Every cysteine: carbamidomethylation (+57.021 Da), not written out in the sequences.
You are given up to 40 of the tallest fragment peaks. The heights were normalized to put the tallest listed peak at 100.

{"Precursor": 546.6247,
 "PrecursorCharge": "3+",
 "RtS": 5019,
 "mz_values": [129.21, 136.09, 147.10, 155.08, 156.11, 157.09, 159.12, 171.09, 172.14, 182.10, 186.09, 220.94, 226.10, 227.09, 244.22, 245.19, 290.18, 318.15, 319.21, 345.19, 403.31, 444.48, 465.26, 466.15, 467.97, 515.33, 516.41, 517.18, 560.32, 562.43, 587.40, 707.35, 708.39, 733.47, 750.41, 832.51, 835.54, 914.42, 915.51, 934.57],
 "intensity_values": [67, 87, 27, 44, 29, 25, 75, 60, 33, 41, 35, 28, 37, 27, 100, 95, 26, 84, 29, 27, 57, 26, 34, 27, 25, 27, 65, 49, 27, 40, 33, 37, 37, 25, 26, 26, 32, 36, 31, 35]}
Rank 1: GGKPGYFPTFALGTPK
Probability: 0.99
Lower-ranked matches: none close
Modifications: none | Calculated monoisotopic mass: 1636.8613 Da | Matched intensity: 27% | Bond coverage: 7 of 15 | From protein: Uncharacterized protein (AB1Y20_023070, A0AB34JC28) | Organism: Prymnesium parvum | Measured neutral mass: 1636.852 Da | Residues the ladder does not order: G1-Y6, P8-T9, F10-A11, L12-G13
Peak identities: 136.09 = Imm-Y; 147.10 = y1+; 226.10 = y2-H2O+ or b3-NH3+; 244.22 = y2+; 345.19 = y3+; 444.48 = b9-H2O++; 515.33 = y5+; 560.32 = b6+; 562.43 = b11++; 707.35 = b7+; 733.47 = y7+

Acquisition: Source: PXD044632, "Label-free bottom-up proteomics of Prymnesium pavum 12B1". The biological material was derived from Prymnesium parvum. Bottom-up label-free proteomics of the haptophyte alga Prymnesium parvum strain 12B1, aimed at finding tryptic peptides that confirm expression of the putative giant PKZILLA polyketide synthase proteins. One cell pellet was digested and injected three times as technical replicates. Conditions of this sample: strain: 12B1; material: lyophilized cell pellet; extract: tryptic peptides (urea/SDS lysate). The digest was prepared with trypsin. Fragment spectra were generated by HCD and measured on Orbitrap Fusion. MS2 resolution: low (0.5 m/z tolerance).